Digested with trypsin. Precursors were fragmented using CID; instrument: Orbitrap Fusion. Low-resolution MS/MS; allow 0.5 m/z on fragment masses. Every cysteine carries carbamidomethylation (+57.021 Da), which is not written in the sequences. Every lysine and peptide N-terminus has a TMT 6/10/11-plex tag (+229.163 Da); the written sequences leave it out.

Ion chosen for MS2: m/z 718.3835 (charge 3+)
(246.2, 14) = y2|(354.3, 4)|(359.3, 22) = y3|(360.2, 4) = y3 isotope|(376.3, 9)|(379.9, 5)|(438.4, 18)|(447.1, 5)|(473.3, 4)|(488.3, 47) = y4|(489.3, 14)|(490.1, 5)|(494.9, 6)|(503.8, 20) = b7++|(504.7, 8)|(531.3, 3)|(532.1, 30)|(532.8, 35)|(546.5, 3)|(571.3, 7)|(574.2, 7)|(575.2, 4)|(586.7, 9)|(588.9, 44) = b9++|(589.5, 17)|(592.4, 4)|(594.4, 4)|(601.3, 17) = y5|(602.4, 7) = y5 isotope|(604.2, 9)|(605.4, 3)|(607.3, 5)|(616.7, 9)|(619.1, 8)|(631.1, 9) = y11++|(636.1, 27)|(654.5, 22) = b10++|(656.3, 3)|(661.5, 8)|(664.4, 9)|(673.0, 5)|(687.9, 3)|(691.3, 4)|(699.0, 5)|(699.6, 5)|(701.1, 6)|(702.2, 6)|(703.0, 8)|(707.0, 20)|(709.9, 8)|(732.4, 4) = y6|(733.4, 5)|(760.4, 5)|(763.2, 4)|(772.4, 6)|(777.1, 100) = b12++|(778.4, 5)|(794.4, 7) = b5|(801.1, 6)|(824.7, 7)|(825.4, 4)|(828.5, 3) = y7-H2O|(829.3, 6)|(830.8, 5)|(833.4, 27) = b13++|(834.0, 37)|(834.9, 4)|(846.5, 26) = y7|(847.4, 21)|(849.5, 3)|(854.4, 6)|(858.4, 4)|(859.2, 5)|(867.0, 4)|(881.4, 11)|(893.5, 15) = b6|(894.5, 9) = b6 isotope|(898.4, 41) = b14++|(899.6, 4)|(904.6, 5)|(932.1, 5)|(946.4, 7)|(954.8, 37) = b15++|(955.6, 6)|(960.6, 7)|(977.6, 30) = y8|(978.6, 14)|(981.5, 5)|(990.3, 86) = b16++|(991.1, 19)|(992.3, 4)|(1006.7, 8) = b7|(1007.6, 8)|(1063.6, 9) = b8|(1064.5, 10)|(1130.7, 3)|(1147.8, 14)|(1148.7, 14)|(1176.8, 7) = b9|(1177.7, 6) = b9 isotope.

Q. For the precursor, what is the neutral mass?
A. Mass (neutral) 2152.129 Da, computed as (m/z − 1.00728) × 3.

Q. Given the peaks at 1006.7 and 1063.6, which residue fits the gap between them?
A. Subtraction gives 56.9, which matches the residue mass of glycine (G) (57.0).

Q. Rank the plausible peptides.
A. TM[+15.9949]QTSVLGIMNMLELAR
Est. probability: 99%
Other contenders: nothing close

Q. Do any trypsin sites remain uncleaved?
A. Count: 0.

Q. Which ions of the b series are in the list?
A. b5, b6, b7, b8, b9, b10, b12, b13, b14, b15 and b16.